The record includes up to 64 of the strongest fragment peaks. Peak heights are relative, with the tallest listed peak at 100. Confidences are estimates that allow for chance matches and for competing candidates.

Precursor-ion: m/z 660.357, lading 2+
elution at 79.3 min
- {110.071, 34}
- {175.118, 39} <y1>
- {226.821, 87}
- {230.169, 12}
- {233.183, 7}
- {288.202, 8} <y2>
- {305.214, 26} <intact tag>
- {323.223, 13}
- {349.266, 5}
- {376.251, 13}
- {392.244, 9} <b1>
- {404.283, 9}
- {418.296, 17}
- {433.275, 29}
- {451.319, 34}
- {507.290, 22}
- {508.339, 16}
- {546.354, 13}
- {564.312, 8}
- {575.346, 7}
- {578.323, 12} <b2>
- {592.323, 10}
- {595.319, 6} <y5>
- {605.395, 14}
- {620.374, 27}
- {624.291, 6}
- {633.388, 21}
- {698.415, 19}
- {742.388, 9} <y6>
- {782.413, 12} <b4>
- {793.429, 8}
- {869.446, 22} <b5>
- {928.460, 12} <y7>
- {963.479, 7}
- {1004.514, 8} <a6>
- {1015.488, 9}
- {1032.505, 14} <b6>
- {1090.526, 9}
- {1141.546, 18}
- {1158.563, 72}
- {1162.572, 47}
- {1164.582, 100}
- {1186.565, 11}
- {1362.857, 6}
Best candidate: [TMTpro]-SWFGSYLR 0.99
Chemical formula: C57[13C]7H91N13[15N]2O15; Monoisotopic mass: 1318.6995 Da; Backbone bonds with an ion: 7 of 7; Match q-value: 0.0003

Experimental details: The digesting enzyme was trypsin. The peptides were measured on Orbitrap Fusion Lumos.